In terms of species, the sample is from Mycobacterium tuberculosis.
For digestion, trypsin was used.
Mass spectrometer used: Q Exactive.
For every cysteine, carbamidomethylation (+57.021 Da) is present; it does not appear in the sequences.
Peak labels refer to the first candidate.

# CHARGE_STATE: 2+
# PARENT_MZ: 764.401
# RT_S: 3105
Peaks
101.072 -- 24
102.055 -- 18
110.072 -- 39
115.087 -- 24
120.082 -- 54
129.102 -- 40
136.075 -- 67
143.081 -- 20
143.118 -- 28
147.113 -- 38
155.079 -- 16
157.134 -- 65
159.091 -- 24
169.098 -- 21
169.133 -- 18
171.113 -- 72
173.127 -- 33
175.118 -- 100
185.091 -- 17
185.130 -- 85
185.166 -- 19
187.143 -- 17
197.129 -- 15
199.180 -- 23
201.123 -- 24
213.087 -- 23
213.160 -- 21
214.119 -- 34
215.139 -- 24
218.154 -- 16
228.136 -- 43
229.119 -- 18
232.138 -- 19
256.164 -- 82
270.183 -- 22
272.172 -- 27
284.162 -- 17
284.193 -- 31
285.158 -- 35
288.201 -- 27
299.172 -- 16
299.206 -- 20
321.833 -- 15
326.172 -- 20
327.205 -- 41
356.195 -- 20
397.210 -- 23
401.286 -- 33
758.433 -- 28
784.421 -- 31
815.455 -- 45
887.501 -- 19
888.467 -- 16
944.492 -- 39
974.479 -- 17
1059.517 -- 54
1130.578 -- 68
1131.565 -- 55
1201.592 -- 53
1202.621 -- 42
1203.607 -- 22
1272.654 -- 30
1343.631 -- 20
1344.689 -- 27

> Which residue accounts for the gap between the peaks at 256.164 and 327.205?
The separation is 71.041, consistent with alanine (A) at residue mass 71.037.

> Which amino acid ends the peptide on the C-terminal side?
Arginine (R).

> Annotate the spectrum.
102.055 [E immonium]; 157.134 [a(2)]; 175.118 [y(1)]; 185.130 [b(2)]; 214.119 [internal AAA]; 256.164 [b(3)]; 288.201 [y(2)]; 299.206 [a(4)]; 327.205 [b(4)]; 401.286 [y(3)]; 758.433 [y(6)]; 815.455 [y(7)]; 944.492 [y(8)]; 1059.517 [y(9)]; 1130.578 [y(10)]; 1201.592 [y(11)]; 1272.654 [y(12)]

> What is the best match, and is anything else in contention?
AIAAAADEGELDLLR, near certain

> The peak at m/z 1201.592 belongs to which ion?
The peak at m/z 1201.592 comes from y(11), that is, the last 11 residues (AADEGELDLLR), charge 1+.

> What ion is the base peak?
The identity of the m/z 175.118 peak is y(1): the last residue (R), charge 1+.

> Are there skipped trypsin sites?
It has none.

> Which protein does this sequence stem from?
TobH protein (A4S10_03402, A0A045IA45), residues 36 to 50.